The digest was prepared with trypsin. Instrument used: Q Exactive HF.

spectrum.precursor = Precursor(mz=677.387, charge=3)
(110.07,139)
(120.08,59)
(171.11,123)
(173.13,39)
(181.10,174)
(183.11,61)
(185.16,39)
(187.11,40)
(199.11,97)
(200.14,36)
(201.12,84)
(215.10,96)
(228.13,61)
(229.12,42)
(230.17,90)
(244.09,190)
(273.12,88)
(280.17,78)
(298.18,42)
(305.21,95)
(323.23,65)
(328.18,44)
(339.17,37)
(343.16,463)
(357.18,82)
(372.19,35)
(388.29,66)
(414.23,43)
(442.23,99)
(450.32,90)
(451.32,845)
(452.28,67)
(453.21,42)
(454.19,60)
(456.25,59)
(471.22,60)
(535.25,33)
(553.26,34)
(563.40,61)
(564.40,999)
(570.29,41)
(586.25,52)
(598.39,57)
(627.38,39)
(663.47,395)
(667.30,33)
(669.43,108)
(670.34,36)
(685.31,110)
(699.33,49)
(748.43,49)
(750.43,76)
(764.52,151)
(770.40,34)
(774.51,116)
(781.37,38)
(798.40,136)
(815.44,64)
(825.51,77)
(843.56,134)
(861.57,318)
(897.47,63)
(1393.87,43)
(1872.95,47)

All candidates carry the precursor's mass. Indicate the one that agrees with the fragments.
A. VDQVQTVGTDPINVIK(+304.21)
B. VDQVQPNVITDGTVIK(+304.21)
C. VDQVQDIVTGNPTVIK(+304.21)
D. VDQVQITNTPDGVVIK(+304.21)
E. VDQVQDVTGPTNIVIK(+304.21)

C (VDQVQDIVTGNPTVIK(+304.21)). Ion matches (b and y): 8 for A, 9 for B, 12 for C, 7 for D and 8 for E.

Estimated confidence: confident
Interpreted peaks: 171.11 internal-PT-CO, 173.13 internal-VT-CO, 181.10 internal-PT-H2O, 183.11 internal-VT-H2O, 187.11 a2+, 199.11 internal-PT, 200.14 internal-QV-CO, 201.12 internal-VT, 215.10 b2+, 228.13 internal-QV, 229.12 internal-DI, 244.09 internal-DQ, 273.12 internal-TGN, 280.17 internal-PTV-H2O, 298.18 internal-PTV, 305.21 tag ion, 328.18 internal-DIV, 343.16 b3+, 357.18 internal-QDI, 372.19 internal-VTGN, 414.23 a4+, 442.23 b4+, 451.32 y1+, 456.25 internal-VQDI, 471.22 internal-DQVQ, 553.26 b5-NH3+, 564.40 y2+, 570.29 b5+, 663.47 y3+, 667.30 b6-H2O+, 685.31 b6+, 764.52 y4+, 770.40 a7+, 781.37 b7-NH3+, 798.40 b7+, 843.56 y5-H2O+, 861.57 y5+, 897.47 b8+